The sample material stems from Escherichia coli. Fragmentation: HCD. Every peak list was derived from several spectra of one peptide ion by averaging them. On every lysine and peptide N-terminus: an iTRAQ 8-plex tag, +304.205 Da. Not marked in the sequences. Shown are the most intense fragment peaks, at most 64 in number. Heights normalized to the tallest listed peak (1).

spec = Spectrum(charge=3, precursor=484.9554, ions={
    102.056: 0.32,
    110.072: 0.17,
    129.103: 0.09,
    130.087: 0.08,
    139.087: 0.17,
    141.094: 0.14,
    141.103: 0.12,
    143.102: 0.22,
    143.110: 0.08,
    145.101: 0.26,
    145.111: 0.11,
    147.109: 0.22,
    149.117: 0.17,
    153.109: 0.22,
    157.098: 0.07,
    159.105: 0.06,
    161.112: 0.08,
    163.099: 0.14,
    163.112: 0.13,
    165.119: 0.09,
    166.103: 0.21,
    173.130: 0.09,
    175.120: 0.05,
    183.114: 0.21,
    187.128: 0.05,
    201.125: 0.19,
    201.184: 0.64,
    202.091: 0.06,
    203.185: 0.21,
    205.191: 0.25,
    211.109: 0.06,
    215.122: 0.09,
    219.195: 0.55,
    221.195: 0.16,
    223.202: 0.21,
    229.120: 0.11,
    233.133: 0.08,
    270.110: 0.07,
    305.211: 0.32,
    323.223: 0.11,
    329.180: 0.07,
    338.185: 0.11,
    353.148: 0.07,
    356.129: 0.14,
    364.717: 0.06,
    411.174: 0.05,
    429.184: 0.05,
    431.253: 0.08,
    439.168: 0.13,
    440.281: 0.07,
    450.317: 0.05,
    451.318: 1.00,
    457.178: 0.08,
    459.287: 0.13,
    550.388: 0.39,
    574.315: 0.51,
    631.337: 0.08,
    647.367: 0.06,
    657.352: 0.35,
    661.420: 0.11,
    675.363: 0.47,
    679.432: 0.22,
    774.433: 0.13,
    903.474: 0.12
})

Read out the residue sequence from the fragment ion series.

Precursor at m/z 484.9554 and 3+, hence neutral mass 1451.844 Da.

y ions: C-terminus first, starting mass water plus a proton (19.018):
y1 451.318: +432.300 = K(+304.21)
y2 550.388: +99.070 = V
y3 679.432: +129.044 = E
MH+ exceeds the last y ion by 773.42, corresponding to a gap that this step does not resolve

b ladder from the N-terminus, baseline proton = 1.007:
b2 459.287: +458.280 = a gap that could be G + P, after taking off the terminal +304.21
b3 574.315: +115.028 = D
b4 675.363: +101.048 = T
b5 774.433: +99.070 = V
b6 903.474: +129.041 = E
What is left from the last b ion to MH+ less water: 531.37 = a gap that could be K(+304.21) + V

Together the steps give [458.280 Da]DTVEVK, with each open stretch written as its mass.

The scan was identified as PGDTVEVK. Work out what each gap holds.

The gap of 458.280 is (+304.21)-PG, calculated 458.280.
Its calculated mass is 1451.845 Da, and the precursor gives 1451.844.

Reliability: 0.99
Fragment annotation:
* 102.056 = imm E
* 305.211 = intact tag
* 440.281 = y5++
* 451.318 = y1
* 459.287 = b2
* 550.388 = y2
* 574.315 = b3
* 647.367 = a4
* 657.352 = b4-H2O
* 661.420 = y3-H2O
* 675.363 = b4
* 679.432 = y3
* 774.433 = b5
* 903.474 = b6